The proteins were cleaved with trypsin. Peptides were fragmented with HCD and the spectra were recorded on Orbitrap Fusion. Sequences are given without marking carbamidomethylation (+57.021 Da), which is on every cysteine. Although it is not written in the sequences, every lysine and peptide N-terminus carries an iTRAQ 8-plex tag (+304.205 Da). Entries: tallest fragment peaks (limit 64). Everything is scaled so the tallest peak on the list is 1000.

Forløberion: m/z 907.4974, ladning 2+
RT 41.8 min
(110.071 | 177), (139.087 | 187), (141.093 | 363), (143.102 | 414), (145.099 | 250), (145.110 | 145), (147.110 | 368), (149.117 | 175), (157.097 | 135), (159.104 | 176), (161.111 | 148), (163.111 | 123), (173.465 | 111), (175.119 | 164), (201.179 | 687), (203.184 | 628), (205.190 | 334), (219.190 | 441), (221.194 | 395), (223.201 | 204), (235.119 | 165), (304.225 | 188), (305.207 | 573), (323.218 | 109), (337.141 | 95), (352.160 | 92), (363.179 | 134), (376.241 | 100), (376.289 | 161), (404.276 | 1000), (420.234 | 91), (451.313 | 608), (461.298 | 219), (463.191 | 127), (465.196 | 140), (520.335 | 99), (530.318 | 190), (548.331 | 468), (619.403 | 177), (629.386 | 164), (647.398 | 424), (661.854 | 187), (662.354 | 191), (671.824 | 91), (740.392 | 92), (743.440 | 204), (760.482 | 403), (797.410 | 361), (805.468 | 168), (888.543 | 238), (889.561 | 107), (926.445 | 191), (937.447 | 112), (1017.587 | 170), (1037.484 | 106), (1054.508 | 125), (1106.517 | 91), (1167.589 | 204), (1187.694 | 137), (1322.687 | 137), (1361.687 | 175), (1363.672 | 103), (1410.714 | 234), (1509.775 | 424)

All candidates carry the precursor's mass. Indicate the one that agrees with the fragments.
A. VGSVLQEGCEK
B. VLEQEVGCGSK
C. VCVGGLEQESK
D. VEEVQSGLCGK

Candidate A.

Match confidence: 0.99
Annotated peaks: 451.313: y1 | 740.392: y3 | 797.410: y4 | 926.445: y5 | 1054.508: y6 | 1167.589: y7 | 1410.714: y10 | 404.276: b1 | 461.298: b2 | 548.331: b3 | 647.398: b4 | 760.482: b5 | 888.543: b6 | 1017.587: b7 | 1363.672: b10 | 1037.484: y6-NH3 | 530.318: b3-H2O | 629.386: b4-H2O | 376.289: a1 | 520.335: a3 | 619.403: a4